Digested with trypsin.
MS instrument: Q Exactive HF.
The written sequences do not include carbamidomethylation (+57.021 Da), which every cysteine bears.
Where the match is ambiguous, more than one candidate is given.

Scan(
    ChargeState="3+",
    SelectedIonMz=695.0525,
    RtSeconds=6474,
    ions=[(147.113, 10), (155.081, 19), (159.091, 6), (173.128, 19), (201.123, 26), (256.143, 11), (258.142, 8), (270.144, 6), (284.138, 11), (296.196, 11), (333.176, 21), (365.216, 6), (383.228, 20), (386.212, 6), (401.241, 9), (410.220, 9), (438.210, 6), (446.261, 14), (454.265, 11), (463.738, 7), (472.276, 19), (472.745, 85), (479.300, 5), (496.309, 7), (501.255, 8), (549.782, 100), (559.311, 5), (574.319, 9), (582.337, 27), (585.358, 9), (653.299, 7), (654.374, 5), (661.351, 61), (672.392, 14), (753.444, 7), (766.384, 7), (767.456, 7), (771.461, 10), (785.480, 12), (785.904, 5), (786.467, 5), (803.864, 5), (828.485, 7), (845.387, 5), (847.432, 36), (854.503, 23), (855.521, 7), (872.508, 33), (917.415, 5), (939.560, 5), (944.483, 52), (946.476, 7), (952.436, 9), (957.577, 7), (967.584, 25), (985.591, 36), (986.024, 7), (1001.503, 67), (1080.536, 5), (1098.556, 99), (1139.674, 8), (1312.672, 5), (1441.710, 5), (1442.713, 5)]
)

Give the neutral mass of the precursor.
That works out to 2082.136 Da: (m/z − 1.00728) × 3.

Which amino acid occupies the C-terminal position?
K, lysine.

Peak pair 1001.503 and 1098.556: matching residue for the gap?
The observed gap, 97.053, agrees with the residue mass of proline (P), 97.053.

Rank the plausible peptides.
ISLSIKETLPGPWSQIGEK
Estimated confidence: firm, 99%

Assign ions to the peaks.
549.78	y10 2+
1098.56	y10
472.75	y8 2+
1001.50	y9
661.35	y6
944.48	y8
847.43	y7
985.59	b9
872.51	b8
201.12	b2
967.58	b9-H2O
854.50	b8-H2O
333.18	y3
383.23	b4-H2O
472.28	int IKET
173.13	a2
155.08	int PG
446.26	y4
284.14	int PW
256.14	int PW-CO
296.20	b3-H2O
147.11	y1
771.46	b7
401.24	b4
574.32	y5
501.26	y9 2+
258.14	y2-H2O
1139.67	b11
463.74	y8-H2O 2+
496.31	b5-H2O
753.44	b7-H2O
653.30	int PGPWSQ
159.09	immonium W
438.21	int PGPW
365.22	int LPGP
1080.54	y10-H2O

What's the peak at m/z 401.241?
It is b4 at m/z 401.241: the first 4 residues (ISLS), charge 1+.

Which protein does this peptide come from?
30S ribosomal protein S1 (rpsA, A0ABN3ZBF6), residues 251 to 269.